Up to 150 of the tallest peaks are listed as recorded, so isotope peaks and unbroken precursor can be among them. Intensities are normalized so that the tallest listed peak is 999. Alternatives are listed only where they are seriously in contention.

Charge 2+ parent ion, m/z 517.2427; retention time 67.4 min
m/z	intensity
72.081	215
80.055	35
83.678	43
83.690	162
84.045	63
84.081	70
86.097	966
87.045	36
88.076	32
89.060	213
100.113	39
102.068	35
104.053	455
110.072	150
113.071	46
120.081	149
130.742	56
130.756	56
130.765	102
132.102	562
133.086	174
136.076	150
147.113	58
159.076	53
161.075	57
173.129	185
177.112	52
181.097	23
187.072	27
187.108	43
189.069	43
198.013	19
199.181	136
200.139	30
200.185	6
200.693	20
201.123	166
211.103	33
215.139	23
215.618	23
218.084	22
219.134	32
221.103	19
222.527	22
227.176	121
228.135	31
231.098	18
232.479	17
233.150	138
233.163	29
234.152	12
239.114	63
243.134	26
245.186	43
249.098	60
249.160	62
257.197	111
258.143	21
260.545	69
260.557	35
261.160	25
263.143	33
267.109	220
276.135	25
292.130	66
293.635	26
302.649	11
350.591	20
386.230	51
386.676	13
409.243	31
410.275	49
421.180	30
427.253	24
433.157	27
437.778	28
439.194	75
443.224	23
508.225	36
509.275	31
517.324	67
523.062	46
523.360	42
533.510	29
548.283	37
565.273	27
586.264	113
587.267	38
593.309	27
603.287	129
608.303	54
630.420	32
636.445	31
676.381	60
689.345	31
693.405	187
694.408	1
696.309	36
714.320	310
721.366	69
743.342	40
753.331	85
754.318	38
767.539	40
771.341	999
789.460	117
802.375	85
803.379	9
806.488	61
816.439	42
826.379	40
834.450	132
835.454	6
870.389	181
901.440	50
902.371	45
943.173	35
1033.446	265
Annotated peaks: 132.102: y1 +L; 263.143: y2 +M; 267.109: b2 +HE; 439.194: b4 +TA; 586.264: b5 +F; 293.635: b5++; 714.320: b6 +Q; 771.341: b7 +G; 249.098: b2-H2O; 421.180: b4-H2O; 696.309: b6-H2O; 753.331: b7-H2O; 754.318: b7-NH3; 239.114: a2; 743.342: a7; 161.075: internal GM-CO; 189.069: internal GM; 231.098: internal ET; 276.135: internal FQ; 84.045: Imm-E-H2O; 86.097: Imm-L/I; 104.053: Imm-M; 110.072: Imm-H; 120.081: Imm-F; 587.267: b5 isotope
Best match: HETAFQGML - 0.99
PTMs: none
Calculated mass: 1032.4699 Da
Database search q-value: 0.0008
Protein match: Induced myeloid leukemia cell differentiation protein Mcl-1 (MCL1, Q07820)
Protein positions: 224-232
Measured neutral mass: 1032.471 Da

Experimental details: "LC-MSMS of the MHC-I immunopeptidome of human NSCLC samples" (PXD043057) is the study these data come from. Taxon: Homo sapiens. Conditions of this sample: material: lung tumor tissue; clinical group: non-small cell lung carcinoma; extract: MHC class I immunoprecipitation (W6/32), eluted peptides. The workflow contained no protease digestion step. The instrument used was orbitrap.